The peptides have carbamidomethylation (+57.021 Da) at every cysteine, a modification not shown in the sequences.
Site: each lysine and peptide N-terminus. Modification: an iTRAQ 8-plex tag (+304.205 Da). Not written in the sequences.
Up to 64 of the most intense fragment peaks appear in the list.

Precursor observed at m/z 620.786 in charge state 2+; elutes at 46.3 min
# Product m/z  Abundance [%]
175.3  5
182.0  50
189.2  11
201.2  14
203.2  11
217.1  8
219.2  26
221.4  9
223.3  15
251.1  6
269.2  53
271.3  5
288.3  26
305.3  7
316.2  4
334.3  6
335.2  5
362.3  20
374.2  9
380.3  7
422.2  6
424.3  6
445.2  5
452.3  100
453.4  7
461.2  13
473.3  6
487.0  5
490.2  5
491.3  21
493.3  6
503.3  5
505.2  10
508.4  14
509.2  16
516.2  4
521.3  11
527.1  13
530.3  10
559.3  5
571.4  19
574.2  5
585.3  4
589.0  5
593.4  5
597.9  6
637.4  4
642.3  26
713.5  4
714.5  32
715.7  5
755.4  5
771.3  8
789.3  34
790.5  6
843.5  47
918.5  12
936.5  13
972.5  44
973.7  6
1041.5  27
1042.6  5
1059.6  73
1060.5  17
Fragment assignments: 182.0 is y1, 269.2 is y2, 527.1 is y4, 642.3 is y5, 789.3 is y6, 452.3 is b1, 714.5 is b3, 843.5 is b4, 972.5 is b5, 1059.6 is b6, 509.2 is y4-H2O, 771.3 is y6-H2O, 1041.5 is b6-H2O, 424.3 is a1, 571.4 is a2, 453.4 is b1 13C, 715.7 is b3 13C, 790.5 is y6 13C, 973.7 is b5 13C, 1060.5 is b6 13C
ID: FFDEESY (confident)
Mods: only the fixed ones
Elemental formula: C51[13C]7H77N10[15N]O19
Calculated monoisotopic mass: 1239.5602 Da

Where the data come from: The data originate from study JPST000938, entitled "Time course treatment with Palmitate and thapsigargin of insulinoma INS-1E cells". The sample was sourced from Rattus rattus. Experimental condition: material: INS-1E insulinoma cells; strain: INS-1E. Proteolytic enzyme: trypsin. Fragmentation by CID; spectra measured on LTQ Orbitrap Velos. The fragment scans are low resolution (about ±0.5 m/z).